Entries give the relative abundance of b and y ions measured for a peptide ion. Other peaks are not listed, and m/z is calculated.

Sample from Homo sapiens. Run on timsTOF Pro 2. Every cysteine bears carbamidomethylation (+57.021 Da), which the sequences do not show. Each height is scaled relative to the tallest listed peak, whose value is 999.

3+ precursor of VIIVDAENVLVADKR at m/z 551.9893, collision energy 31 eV
213.160	71	b2
303.214	163	y2
326.244	234	b3
400.753	517	y7²⁺
418.241	156	y3
457.775	531	y8²⁺
489.278	326	y4
557.814	71	y10²⁺
588.346	439	y5
615.328	411	y11²⁺
664.862	78	y12²⁺
701.430	999	y6
721.404	170	y13²⁺
800.499	92	y7
914.542	588	y8
953.530	290	b9
1043.584	305	y9
1114.621	269	y10
1229.648	71	y11
1328.717	92	y12

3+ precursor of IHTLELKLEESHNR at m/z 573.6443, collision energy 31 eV
289.162	864	y2
352.198	797	b3
386.173	580	y6²⁺
442.715	526	y7²⁺
465.282	999	b4
513.253	135	y4
563.304	283	y9²⁺
594.325	149	b5
627.826	500	y10²⁺
642.295	149	y5
684.367	594	y11²⁺
707.409	635	b6
734.891	419	y12²⁺
771.338	837	y6
884.422	459	y7
1012.517	203	y8
1125.601	175	y9
1254.644	405	y10

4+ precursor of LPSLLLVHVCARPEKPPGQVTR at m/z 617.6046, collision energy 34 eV
298.176	459	b3
377.714	133	y7²⁺
411.260	540	b4
524.344	438	b5
560.315	714	y5
632.860	999	y11²⁺
657.368	560	y6
668.378	265	y12²⁺
680.400	408	b12²⁺
748.394	703	y13²⁺
754.421	408	y7
797.928	540	y14²⁺
866.457	662	y15²⁺
915.991	612	y16²⁺
972.533	856	y17²⁺
1011.558	102	y9
1029.075	285	y18²⁺
1085.618	408	y19²⁺
1129.134	560	y20²⁺

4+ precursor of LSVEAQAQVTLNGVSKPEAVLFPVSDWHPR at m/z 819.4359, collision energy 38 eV
272.172	94	y2
300.192	158	b3
399.188	165	y6²⁺
409.231	248	y3
429.234	240	b4
497.249	999	y8²⁺
500.271	289	b5
570.783	507	y9²⁺
595.310	184	y4
627.325	267	y10²⁺
628.330	86	b6
676.859	79	y11²⁺
699.367	184	b7
710.337	143	y5
797.369	470	y6
825.425	90	y14²⁺
827.426	210	b8
896.437	56	y7
926.494	278	b9
962.013	90	b19²⁺
982.523	38	y17²⁺
993.490	398	y8
1011.034	218	y18²⁺
1011.547	38	b20²⁺
1027.542	188	b10
1068.055	38	y19²⁺
1124.597	105	y20²⁺
1140.558	327	y9
1175.121	229	y21²⁺
1224.655	49	y22²⁺
1239.684	90	b24²⁺
1253.643	38	y10
1254.669	203	b12
1288.685	124	y23²⁺
1352.711	105	y11
1410.759	113	b14
1433.753	45	b27²⁺
1497.791	45	b15
1649.844	45	y14

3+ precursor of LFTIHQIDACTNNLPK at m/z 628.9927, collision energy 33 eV
244.166	344	y2
357.250	264	y3
423.711	827	y7²⁺
520.282	425	b9²⁺
686.383	517	y6
846.414	999	y7
886.443	459	y15²⁺
917.451	310	y8
968.520	276	b8
1032.478	505	y9
1039.557	287	b9

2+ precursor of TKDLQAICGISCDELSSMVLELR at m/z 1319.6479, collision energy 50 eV
417.246	780	y3
530.330	479	y4
629.398	602	y5
657.357	164	b6
770.441	999	b7
1100.577	520	b10
1176.629	137	y10
1347.640	274	b12

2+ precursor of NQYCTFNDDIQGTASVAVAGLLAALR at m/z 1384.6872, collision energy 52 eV
288.203	966	y2
566.203	699	b4
784.504	999	y8
954.609	383	y10
1140.710	366	y12
1158.416	949	b9

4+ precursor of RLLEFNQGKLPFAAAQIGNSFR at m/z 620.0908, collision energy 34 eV
322.187	505	y2
512.319	226	b4
523.262	698	y4
580.284	999	y5
600.348	107	b10²⁺
693.368	376	y6
722.409	311	b12²⁺
773.430	387	b6
821.426	247	y7
901.489	279	b7
958.510	215	b8
963.501	107	y9
1086.605	226	b9